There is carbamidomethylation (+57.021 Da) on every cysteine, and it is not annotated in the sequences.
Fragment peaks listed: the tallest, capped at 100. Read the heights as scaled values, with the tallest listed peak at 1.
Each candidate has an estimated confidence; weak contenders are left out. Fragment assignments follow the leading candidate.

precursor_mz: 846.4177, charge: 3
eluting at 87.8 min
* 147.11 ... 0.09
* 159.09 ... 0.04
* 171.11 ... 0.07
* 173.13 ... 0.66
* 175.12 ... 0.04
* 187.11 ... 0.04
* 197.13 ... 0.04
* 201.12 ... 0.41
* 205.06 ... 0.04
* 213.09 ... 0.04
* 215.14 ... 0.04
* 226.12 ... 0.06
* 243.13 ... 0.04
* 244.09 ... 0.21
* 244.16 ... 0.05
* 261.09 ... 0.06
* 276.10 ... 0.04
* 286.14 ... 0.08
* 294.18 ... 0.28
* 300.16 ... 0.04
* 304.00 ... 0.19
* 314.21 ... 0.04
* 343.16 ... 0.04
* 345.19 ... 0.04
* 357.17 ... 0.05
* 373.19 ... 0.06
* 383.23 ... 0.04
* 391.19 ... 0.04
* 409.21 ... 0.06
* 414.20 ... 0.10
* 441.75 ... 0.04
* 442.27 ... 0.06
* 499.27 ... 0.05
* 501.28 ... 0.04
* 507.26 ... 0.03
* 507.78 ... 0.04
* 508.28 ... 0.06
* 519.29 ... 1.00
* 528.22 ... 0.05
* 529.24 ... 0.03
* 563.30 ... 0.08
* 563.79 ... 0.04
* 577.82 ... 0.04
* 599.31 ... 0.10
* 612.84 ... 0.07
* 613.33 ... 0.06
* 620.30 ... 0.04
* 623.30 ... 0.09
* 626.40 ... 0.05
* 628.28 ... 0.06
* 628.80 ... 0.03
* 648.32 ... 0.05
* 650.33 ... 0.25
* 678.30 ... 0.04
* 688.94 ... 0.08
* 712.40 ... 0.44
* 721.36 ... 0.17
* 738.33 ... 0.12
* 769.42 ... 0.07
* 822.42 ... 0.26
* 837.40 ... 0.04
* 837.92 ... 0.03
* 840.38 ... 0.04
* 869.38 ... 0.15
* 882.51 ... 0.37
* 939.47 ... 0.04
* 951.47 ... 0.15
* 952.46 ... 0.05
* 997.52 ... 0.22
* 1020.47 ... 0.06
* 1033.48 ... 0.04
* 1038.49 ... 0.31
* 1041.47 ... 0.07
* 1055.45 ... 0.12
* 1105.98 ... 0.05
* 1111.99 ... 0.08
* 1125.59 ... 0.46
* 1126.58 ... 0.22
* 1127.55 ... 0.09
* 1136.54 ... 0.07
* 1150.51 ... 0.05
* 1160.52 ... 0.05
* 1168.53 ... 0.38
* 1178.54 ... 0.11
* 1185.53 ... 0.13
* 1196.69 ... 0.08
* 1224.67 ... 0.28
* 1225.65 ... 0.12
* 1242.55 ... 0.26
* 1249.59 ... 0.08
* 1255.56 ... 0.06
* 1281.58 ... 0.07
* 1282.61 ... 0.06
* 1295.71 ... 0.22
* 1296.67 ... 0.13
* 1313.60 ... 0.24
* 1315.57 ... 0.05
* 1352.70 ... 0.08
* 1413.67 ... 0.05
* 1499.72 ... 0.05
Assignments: 147.11 [y1+ +K]; 294.18 [y2+ +F]; 519.29 [y5+ +PGA]; 650.33 [y6+ +M]; 721.36 [y7+ +A]; 822.42 [y8+ +T]; 951.47 [y9+ +E]; 1038.49 [y10+ +S]; 1185.53 [y11+ +M[Oxidation]]; 1242.55 [y12+ +G]; 1313.60 [y13+ +A]; 599.31 [b5+]; 300.16 [b5++]; 712.40 [b6+ +I]; 769.42 [b7+ +G]; 882.51 [b8+ +L]; 441.75 [b8++]; 997.52 [b9+ +D]; 499.27 [b9++]; 1125.59 [b10+ +Q]; 563.30 [b10++]; 1224.67 [b11+ +V]; 612.84 [b11++]; 1295.71 [b12+ +A]; 1352.70 [b13+ +G]; 1020.47 [y10-H2O+]; 1178.54 [y12-CH4SO+]; 1249.59 [y13-CH4SO+]; 187.11 [a2+]; 171.11 [int IG]; 205.06 [int GM[Oxidation]]; 226.12 [int PGA]; 244.09 [int DQ]; 276.10 [int AGM[Oxidation]]; 286.14 [int GLD]; 343.16 [int DQV]; 357.17 [int LDQ]; 373.19 [int PGAF]; 414.20 [int GLDQ]
Ranking:
  DVDRIIGLDQVAGM[Oxidation]SETAMPGAFK (99%)
PTMs: oxidation on M14
Chemical formula: C108H177N29O37S2
Precursor error: +0.4 ppm
Explained intensity: 57%
Protein: Myosin-9 (MYH9, F1MQ37)
Location: 614-637
Organism: Bos taurus
Neutral mass: 2536.231 Da
Residues whose order the peaks leave open: D1-I5, P20-A22
Looks chimeric with: TVLSANADHM[Oxidation]AQIEGLMDDVDFK (3+), giving 201.12 [b2+]; 314.21 [b3+]; 409.21 [y3+]; 508.28 [y4+]; 623.30 [y5+]; 738.33 [y6+]; 1168.53 [y10+]

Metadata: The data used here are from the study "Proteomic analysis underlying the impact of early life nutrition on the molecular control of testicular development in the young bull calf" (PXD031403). The sample was taken from Bos taurus. Experimental condition: material: testes parenchyma. Digest: trypsin. Instrument and fragmentation method: Q Exactive, HCD.